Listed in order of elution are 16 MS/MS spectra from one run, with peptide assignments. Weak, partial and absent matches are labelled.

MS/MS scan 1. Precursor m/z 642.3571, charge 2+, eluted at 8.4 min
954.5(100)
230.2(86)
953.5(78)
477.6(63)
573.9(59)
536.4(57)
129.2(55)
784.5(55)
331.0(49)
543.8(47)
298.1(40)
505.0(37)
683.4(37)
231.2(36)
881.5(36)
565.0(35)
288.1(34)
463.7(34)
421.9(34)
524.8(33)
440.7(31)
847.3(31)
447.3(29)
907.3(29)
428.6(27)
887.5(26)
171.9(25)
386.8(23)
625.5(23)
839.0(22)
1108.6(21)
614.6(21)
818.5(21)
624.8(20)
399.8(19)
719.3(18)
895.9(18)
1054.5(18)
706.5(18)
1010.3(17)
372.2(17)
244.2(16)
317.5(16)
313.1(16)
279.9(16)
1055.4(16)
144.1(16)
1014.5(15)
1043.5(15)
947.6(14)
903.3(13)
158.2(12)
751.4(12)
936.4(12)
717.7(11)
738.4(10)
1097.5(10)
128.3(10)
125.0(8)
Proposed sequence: TKTPGPGAQSALR
Probability correct: 85%
PTMs: none | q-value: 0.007
Peak assignments:
954.5(100) ?
230.2(86) b2
953.5(78) y10
477.6(63) y10++
573.9(59) ?
536.4(57) ?
129.2(55) ?
784.5(55) ?
331.0(49) b3
543.8(47) ?
298.1(40) ?
505.0(37) ?
683.4(37) ?
231.2(36) ?
881.5(36) ?
565.0(35) ?
288.1(34) y2
463.7(34) ?
421.9(34) ?
524.8(33) ?
440.7(31) ?
847.3(31) ?
447.3(29) ?
907.3(29) b10-H2O
428.6(27) ?
887.5(26) ?
171.9(25) ?
386.8(23) ?
625.5(23) ?
839.0(22) ?
1108.6(21) ?
614.6(21) ?
818.5(21) ?
624.8(20) ?
399.8(19) ?
719.3(18) ?
895.9(18) ?
1054.5(18) y11
706.5(18) ?
1010.3(17) ?
372.2(17) ?
244.2(16) ?
317.5(16) ?
313.1(16) b3-H2O
279.9(16) ?
1055.4(16) ?
144.1(16) ?
1014.5(15) ?
1043.5(15) ?
947.6(14) ?
903.3(13) ?
158.2(12) ?
751.4(12) ?
936.4(12) y10-NH3
717.7(11) ?
738.4(10) ?
1097.5(10) ?
128.3(10) ?
125.0(8) ?

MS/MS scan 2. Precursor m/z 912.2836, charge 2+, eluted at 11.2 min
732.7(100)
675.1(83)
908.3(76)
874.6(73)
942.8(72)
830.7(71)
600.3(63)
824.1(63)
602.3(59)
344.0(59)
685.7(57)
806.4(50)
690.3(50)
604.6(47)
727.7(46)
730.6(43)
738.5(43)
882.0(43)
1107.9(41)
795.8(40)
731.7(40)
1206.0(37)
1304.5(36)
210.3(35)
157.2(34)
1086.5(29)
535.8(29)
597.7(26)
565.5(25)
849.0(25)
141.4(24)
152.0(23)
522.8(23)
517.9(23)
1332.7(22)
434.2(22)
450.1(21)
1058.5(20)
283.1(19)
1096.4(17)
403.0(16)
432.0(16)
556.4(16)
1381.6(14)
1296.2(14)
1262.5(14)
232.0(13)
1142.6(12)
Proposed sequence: no peptide assigned

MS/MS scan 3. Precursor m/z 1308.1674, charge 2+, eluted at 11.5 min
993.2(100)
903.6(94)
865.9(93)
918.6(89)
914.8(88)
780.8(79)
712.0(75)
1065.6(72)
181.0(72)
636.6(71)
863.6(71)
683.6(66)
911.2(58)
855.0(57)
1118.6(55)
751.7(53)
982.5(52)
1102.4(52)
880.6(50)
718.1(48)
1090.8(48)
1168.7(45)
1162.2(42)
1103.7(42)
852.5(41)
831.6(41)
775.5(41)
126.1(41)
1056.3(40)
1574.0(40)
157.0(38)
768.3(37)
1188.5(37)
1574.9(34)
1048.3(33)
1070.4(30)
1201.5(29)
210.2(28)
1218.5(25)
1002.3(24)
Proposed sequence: unknown

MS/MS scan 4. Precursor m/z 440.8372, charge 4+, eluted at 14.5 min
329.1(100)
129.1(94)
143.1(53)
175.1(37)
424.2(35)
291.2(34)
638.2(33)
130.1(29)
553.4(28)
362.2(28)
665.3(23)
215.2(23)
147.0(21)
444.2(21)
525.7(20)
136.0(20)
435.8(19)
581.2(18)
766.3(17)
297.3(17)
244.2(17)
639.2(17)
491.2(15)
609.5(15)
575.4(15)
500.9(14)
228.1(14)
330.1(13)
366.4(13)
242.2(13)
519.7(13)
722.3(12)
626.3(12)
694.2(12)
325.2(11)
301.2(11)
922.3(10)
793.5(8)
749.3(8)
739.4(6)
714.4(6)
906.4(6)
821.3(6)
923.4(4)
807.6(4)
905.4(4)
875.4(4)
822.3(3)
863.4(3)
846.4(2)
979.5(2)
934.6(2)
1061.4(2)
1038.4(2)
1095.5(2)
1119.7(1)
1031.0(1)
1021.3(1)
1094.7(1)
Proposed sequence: unknown

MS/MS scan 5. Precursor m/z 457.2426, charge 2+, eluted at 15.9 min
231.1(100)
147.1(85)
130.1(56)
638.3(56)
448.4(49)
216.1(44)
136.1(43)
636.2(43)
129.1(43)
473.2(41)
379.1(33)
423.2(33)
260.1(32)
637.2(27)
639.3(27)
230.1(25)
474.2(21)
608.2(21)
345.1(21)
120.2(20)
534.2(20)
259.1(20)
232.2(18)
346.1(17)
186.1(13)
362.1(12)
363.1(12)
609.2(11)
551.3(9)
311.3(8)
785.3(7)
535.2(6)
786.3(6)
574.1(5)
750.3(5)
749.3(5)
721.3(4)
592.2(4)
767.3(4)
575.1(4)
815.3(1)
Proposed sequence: QFSQYIK
Probability correct: 95%
PTMs: none | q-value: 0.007
Peak assignments:
231.1(100) ?
147.1(85) y1
130.1(56) ?
638.3(56) y5
448.4(49) p-H2O++
216.1(44) ?
136.1(43) imm(Y)
636.2(43) b5-H2O
129.1(43) y1-H2O
473.2(41) b4-H2O
379.1(33) ?
423.2(33) y3
260.1(32) y2
637.2(27) ?
639.3(27) y5 13C
230.1(25) ?
474.2(21) ?
608.2(21) ?
345.1(21) b3-H2O
120.2(20) imm(F)
534.2(20) y4-NH3
259.1(20) b2-NH3
232.2(18) ?
346.1(17) ?
186.1(13) ?
362.1(12) ?
363.1(12) ?
609.2(11) ?
551.3(9) y4
311.3(8) ?
785.3(7) y6
535.2(6) y4-NH3 13C
786.3(6) ?
574.1(5) ?
750.3(5) b6-NH3
749.3(5) b6-H2O
721.3(4) ?
592.2(4) ?
767.3(4) ?
575.1(4) ?
815.3(1) ?

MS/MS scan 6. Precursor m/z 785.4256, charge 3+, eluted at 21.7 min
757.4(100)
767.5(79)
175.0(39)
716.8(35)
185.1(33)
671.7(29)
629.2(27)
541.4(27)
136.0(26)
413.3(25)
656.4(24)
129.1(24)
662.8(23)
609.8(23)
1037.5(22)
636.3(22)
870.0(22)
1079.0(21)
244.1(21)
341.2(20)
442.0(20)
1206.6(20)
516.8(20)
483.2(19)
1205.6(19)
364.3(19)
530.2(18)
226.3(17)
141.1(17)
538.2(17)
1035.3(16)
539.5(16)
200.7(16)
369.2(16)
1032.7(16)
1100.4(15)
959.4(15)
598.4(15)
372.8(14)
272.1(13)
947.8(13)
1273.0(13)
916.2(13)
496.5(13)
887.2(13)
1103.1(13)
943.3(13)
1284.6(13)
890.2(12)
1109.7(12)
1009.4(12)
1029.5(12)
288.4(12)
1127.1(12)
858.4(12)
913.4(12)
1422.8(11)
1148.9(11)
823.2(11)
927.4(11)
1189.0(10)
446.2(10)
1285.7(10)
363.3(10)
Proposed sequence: unknown

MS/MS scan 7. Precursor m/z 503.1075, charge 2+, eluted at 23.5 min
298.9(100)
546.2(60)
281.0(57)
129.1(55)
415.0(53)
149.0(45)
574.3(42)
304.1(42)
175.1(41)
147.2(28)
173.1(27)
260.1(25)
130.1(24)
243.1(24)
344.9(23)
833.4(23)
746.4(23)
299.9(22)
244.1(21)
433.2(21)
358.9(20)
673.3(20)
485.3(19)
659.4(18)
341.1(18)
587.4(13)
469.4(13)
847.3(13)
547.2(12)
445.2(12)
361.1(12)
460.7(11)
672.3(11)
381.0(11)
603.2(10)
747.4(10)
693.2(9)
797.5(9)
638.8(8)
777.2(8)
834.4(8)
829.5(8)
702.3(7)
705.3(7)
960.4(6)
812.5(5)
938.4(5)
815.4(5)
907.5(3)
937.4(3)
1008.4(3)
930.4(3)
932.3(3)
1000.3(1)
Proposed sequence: unknown

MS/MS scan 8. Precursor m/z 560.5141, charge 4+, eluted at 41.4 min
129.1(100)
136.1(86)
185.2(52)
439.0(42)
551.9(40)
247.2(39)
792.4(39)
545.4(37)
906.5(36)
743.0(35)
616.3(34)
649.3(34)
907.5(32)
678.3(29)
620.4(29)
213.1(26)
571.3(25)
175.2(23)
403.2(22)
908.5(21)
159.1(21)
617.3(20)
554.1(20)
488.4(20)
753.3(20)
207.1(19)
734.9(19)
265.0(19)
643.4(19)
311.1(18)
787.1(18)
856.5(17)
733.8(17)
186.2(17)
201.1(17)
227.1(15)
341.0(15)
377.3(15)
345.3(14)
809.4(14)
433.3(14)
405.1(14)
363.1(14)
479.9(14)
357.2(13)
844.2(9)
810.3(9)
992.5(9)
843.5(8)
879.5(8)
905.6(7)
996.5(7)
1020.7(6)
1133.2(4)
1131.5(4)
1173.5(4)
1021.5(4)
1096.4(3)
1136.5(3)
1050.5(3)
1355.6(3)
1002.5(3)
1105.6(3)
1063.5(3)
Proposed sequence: no reliable match

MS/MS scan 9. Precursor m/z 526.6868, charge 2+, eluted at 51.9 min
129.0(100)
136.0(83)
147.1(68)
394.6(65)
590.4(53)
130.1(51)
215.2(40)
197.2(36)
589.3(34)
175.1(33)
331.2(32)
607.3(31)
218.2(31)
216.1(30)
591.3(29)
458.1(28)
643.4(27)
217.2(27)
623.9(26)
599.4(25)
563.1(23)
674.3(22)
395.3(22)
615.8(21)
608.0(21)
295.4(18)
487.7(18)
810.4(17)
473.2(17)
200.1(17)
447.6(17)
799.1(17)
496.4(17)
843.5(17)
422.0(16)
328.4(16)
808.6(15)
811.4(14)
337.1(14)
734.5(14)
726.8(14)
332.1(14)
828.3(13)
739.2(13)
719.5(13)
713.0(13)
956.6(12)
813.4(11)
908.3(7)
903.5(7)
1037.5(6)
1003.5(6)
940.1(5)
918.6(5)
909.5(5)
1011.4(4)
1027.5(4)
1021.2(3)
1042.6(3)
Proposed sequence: no peptide assigned

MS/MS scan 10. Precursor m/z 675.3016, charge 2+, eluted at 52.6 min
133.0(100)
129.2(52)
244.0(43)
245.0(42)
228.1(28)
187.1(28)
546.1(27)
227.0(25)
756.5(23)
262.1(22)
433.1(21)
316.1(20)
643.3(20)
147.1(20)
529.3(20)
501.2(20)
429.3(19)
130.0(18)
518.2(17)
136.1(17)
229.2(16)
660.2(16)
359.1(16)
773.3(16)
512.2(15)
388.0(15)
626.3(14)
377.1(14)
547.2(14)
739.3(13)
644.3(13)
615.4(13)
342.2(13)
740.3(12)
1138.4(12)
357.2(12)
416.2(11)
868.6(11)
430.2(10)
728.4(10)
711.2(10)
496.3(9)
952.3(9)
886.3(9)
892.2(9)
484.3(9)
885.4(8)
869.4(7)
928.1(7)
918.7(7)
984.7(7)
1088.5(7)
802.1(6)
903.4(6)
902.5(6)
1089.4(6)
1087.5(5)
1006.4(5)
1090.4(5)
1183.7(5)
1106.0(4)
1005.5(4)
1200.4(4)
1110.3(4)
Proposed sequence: FGNNINLEADEN
Probability correct: 99%
PTMs: none | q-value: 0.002
Peak assignments:
133.0(100) y1
129.2(52) ?
244.0(43) y2-H2O
245.0(42) ?
228.1(28) ?
187.1(28) b2-H2O
546.1(27) b5
227.0(25) ?
756.5(23) ?
262.1(22) y2
433.1(21) b4
316.1(20) ?
643.3(20) b6-NH3
147.1(20) ?
529.3(20) b5-NH3
501.2(20) ?
429.3(19) ?
130.0(18) ?
518.2(17) a5
136.1(17) ?
229.2(16) ?
660.2(16) b6
359.1(16) y3-H2O
773.3(16) b7
512.2(15) ?
388.0(15) ?
626.3(14) ?
377.1(14) y3
547.2(14) ?
739.3(13) ?
644.3(13) ?
615.4(13) ?
342.2(13) ?
740.3(12) ?
1138.4(12) ?
357.2(12) ?
416.2(11) b4-NH3
868.6(11) ?
430.2(10) ?
728.4(10) ?
711.2(10) ?
496.3(9) ?
952.3(9) ?
886.3(9) ?
892.2(9) ?
484.3(9) ?
885.4(8) b8-NH3
869.4(7) ?
928.1(7) ?
918.7(7) ?
984.7(7) ?
1088.5(7) b10
802.1(6) ?
903.4(6) ?
902.5(6) b8
1089.4(6) b10 13C
1087.5(5) ?
1006.4(5) ?
1090.4(5) ?
1183.7(5) ?
1106.0(4) ?
1005.5(4) ?
1200.4(4) b11-NH3
1110.3(4) ?

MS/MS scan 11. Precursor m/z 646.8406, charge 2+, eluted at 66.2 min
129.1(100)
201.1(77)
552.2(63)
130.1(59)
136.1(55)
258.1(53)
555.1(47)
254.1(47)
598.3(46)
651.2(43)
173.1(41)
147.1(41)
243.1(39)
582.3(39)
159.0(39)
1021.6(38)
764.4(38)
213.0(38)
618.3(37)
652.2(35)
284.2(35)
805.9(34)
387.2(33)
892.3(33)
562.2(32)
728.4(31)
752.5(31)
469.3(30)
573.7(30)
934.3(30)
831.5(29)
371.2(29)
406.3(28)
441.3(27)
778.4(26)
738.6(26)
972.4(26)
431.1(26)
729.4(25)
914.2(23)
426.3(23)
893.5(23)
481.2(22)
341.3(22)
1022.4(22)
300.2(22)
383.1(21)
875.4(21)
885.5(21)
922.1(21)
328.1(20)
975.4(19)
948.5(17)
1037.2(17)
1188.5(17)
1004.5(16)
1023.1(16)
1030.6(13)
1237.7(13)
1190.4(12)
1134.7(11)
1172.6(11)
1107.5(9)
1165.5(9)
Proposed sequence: ASLEQLVFEEK
Probability correct: 99%
PTMs: none | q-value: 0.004 | Taxon: Xenopus laevis
Peak assignments:
129.1(100) y1-H2O
201.1(77) ?
552.2(63) y4
130.1(59) ?
136.1(55) ?
258.1(53) ?
555.1(47) ?
254.1(47) b3-H2O
598.3(46) ?
651.2(43) y5
173.1(41) ?
147.1(41) y1
243.1(39) ?
582.3(39) ?
159.0(39) b2
1021.6(38) y8
764.4(38) y6
213.0(38) ?
618.3(37) ?
652.2(35) ?
284.2(35) ?
805.9(34) ?
387.2(33) ?
892.3(33) y7
562.2(32) ?
728.4(31) ?
752.5(31) ?
469.3(30) ?
573.7(30) ?
934.3(30) ?
831.5(29) ?
371.2(29) ?
406.3(28) ?
441.3(27) ?
778.4(26) ?
738.6(26) ?
972.4(26) ?
431.1(26) ?
729.4(25) ?
914.2(23) ?
426.3(23) ?
893.5(23) y7 13C
481.2(22) ?
341.3(22) ?
1022.4(22) y8 13C
300.2(22) ?
383.1(21) b4-H2O
875.4(21) y7-NH3
885.5(21) ?
922.1(21) ?
328.1(20) ?
975.4(19) ?
948.5(17) ?
1037.2(17) ?
1188.5(17) ?
1004.5(16) ?
1023.1(16) ?
1030.6(13) ?
1237.7(13) ?
1190.4(12) ?
1134.7(11) y9
1172.6(11) ?
1107.5(9) ?
1165.5(9) ?

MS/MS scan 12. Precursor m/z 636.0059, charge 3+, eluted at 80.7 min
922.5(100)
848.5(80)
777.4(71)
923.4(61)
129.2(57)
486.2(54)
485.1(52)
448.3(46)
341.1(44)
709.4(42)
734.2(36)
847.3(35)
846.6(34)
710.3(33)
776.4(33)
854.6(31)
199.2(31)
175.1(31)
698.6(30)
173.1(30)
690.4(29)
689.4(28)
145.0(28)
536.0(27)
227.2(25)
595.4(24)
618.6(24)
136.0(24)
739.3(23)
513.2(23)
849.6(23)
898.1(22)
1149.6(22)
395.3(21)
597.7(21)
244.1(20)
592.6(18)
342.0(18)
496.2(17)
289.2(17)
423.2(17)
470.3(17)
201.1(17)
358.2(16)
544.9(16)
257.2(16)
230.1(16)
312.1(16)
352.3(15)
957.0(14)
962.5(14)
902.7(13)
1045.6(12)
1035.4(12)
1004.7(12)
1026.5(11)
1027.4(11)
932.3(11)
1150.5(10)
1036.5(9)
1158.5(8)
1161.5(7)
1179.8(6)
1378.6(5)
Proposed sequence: no confident match

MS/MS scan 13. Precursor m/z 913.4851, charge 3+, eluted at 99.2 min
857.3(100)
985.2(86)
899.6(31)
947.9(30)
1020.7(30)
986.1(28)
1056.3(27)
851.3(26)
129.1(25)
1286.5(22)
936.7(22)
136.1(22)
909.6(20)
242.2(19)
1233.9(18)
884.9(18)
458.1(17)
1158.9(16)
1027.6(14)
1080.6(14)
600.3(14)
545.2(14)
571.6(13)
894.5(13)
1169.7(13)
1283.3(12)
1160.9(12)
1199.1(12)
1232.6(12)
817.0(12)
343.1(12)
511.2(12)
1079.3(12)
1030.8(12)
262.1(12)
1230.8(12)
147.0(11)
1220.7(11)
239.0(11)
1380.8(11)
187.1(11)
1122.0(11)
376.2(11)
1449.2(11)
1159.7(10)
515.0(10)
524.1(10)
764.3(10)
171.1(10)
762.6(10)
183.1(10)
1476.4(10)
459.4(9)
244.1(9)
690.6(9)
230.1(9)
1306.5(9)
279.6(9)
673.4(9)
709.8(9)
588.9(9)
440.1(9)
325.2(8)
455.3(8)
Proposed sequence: AVPGSTDAAPGNIQTEAMKQILGIIDK
Probability correct: 99%
PTMs: none | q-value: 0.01
Peak assignments:
857.3(100) y25+++
985.2(86) y18++
899.6(31) y8
947.9(30) ?
1020.7(30) y19++
986.1(28) ?
1056.3(27) y20++
851.3(26) y15++
129.1(25) y1-H2O
1286.5(22) ?
936.7(22) y17++
136.1(22) ?
909.6(20) ?
242.2(19) ?
1233.9(18) ?
884.9(18) ?
458.1(17) ?
1158.9(16) y10
1027.6(14) y9
1080.6(14) ?
600.3(14) ?
545.2(14) y5
571.6(13) ?
894.5(13) ?
1169.7(13) ?
1283.3(12) ?
1160.9(12) ?
1199.1(12) ?
1232.6(12) ?
817.0(12) ?
343.1(12) ?
511.2(12) ?
1079.3(12) ?
1030.8(12) ?
262.1(12) y2
1230.8(12) ?
147.0(11) y1
1220.7(11) ?
239.0(11) ?
1380.8(11) b15
187.1(11) ?
1122.0(11) ?
376.2(11) ?
1449.2(11) ?
1159.7(10) y10 13C
515.0(10) ?
524.1(10) ?
764.3(10) ?
171.1(10) b2
762.6(10) ?
183.1(10) ?
1476.4(10) ?
459.4(9) ?
244.1(9) y2-H2O
690.6(9) ?
230.1(9) ?
1306.5(9) ?
279.6(9) ?
673.4(9) ?
709.8(9) ?
588.9(9) ?
440.1(9) ?
325.2(8) b4
455.3(8) ?

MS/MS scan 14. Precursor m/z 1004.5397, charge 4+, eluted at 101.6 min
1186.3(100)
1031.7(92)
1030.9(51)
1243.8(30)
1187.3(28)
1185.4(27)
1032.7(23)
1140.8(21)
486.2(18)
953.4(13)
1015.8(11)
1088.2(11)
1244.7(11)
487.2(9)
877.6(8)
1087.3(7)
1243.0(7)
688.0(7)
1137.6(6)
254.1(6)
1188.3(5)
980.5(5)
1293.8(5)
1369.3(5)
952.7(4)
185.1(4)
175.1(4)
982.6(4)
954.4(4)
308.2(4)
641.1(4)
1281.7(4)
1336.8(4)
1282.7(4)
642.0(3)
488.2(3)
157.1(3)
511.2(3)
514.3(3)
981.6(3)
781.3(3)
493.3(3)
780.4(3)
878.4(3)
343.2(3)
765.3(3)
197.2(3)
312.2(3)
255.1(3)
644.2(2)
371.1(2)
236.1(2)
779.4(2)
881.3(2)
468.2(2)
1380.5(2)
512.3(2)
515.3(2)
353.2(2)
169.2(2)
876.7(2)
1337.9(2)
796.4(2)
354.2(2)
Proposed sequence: no confident match

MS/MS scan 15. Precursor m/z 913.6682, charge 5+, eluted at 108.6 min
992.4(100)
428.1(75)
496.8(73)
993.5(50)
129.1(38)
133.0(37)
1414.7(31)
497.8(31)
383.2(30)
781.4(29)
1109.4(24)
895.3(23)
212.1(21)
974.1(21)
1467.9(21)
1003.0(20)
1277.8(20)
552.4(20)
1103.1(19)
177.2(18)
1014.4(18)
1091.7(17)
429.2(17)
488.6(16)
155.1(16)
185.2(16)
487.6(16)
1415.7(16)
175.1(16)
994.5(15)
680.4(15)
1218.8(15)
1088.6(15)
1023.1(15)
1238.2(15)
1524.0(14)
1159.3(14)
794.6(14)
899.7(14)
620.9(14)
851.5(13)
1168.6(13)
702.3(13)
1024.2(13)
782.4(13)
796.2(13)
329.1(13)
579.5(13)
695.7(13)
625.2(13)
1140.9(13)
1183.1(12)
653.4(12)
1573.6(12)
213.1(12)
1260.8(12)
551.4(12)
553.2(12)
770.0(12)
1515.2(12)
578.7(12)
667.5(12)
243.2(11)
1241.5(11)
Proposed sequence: AEKVPGIDPSFVFLQLYHSPFFGDESNKPILVPNTQTFER
Probability correct: 90%
PTMs: none | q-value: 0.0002
Peak assignments:
992.4(100) y8
428.1(75) b4
496.8(73) y8++
993.5(50) y8 13C
129.1(38) ?
133.0(37) ?
1414.7(31) y12
497.8(31) ?
383.2(30) ?
781.4(29) y6
1109.4(24) ?
895.3(23) y7
212.1(21) ?
974.1(21) ?
1467.9(21) ?
1003.0(20) ?
1277.8(20) ?
552.4(20) y4
1103.1(19) ?
177.2(18) ?
1014.4(18) ?
1091.7(17) ?
429.2(17) b4 13C
488.6(16) ?
155.1(16) ?
185.2(16) ?
487.6(16) ?
1415.7(16) y12 13C
175.1(16) y1
994.5(15) ?
680.4(15) y5
1218.8(15) y21++
1088.6(15) ?
1023.1(15) y18++
1238.2(15) ?
1524.0(14) ?
1159.3(14) ?
794.6(14) ?
899.7(14) ?
620.9(14) b12++
851.5(13) ?
1168.6(13) ?
702.3(13) ?
1024.2(13) ?
782.4(13) y6 13C
796.2(13) ?
329.1(13) b3
579.5(13) ?
695.7(13) ?
625.2(13) ?
1140.9(13) ?
1183.1(12) ?
653.4(12) ?
1573.6(12) ?
213.1(12) ?
1260.8(12) b22++
551.4(12) ?
553.2(12) ?
770.0(12) ?
1515.2(12) ?
578.7(12) ?
667.5(12) ?
243.2(11) ?
1241.5(11) ?

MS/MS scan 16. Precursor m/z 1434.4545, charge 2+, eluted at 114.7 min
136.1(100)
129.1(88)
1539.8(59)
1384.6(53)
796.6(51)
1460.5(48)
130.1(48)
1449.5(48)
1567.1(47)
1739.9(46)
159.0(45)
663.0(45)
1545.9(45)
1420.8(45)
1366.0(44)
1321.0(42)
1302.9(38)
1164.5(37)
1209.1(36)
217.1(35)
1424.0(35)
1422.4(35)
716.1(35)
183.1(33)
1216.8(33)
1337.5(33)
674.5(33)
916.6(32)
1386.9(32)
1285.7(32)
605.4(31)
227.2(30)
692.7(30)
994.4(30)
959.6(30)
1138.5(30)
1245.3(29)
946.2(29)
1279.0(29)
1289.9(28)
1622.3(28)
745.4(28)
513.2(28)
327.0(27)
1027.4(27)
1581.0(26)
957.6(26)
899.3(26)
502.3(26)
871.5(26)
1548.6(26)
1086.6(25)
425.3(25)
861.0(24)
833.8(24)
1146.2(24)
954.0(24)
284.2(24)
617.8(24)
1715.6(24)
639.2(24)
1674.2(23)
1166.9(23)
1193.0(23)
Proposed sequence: unassigned

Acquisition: This one is from Xenopus laevis. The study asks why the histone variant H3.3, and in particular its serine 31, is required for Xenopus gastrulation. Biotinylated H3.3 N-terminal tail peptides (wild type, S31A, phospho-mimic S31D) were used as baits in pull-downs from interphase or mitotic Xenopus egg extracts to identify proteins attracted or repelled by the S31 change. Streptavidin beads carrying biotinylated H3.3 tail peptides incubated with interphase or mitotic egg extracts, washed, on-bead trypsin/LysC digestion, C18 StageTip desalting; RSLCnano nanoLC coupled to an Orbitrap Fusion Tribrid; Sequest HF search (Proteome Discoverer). The sample: material: egg extract; extract: biotinylated H3.3 N-terminal tail peptide pull-down, streptavidin beads. The digestion used trypsin. Precursors were fragmented using HCD. Low-resolution MS/MS; allow 0.5 m/z on fragment masses.